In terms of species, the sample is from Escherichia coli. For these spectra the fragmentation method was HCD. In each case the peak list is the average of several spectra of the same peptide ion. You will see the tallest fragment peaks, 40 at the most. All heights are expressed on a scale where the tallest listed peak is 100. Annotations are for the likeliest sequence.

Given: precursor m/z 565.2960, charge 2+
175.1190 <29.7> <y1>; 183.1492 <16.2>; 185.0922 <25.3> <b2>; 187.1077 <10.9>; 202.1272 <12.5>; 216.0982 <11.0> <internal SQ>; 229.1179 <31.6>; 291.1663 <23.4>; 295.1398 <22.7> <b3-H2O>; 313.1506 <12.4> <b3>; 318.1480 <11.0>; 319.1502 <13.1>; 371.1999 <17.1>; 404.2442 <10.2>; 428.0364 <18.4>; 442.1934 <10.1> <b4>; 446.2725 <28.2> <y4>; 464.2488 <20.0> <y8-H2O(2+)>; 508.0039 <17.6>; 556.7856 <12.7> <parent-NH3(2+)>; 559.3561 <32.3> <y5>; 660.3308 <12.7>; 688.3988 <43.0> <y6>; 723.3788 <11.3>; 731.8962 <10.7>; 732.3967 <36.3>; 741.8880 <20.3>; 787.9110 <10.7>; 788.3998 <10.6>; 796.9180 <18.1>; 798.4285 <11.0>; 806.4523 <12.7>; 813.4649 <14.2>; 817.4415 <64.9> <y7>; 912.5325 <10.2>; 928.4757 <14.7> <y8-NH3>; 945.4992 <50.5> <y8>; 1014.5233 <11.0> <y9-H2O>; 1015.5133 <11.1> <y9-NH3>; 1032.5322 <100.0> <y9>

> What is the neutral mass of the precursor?
From (m/z − 1.00728) × 2 we get 1128.577 Da.

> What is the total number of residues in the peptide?
The peptide has 10 residues.

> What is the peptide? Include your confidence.
PSQEELSIAR, near certain

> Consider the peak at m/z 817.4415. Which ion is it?
The ion at m/z 817.4415 is y7, corresponding to the last 7 residues (EELSIAR), charge 1+.

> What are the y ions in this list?
y1, y4, y5, y6, y7, y8 and y9.